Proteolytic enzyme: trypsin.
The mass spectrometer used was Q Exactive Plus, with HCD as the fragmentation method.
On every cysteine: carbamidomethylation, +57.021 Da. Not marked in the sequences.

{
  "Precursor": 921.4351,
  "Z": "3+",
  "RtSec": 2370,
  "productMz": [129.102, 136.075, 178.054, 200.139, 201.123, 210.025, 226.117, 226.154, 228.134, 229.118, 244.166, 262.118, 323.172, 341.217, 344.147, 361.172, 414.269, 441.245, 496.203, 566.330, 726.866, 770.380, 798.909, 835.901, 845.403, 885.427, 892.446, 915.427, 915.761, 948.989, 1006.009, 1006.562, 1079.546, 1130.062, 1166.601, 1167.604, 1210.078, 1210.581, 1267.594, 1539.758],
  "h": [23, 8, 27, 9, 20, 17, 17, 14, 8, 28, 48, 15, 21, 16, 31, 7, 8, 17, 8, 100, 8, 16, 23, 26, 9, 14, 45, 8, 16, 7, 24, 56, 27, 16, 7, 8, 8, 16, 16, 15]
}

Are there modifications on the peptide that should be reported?
No modifications to list.

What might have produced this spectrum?
1. IDDCTFNILMSGSAACPTNKPPQPK: 99%

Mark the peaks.
- 566.33: y5
- 1006.56: y9
- 244.17: y2
- 892.45: y17²⁺
- 344.15: b3
- 229.12: b2
- 1079.55: y20²⁺
- 835.90: y16²⁺
- 1006.01: y19²⁺
- 129.10: y1-H2O
- 323.17: int. PPQ
- 201.12: a2
- 441.25: int. PTNK
- 226.12: int. PQ
- 1130.06: y21²⁺
- 770.38: y15²⁺
- 341.22: int. NIL
- 915.76: prec-NH3³⁺
- 1267.59: y23²⁺
- 1210.58: y22²⁺ iso1
- 1539.76: y15
- 262.12: int. FN
- 226.15: y2-H2O
- 845.40: y23³⁺
- 200.14: int. NI-CO
- 1167.60: y10 iso1
- 726.87: y14²⁺
- 1210.08: y22²⁺
- 228.13: int. NI
- 915.43: prec-H2O³⁺
- 948.99: y18²⁺
- 1166.60: y10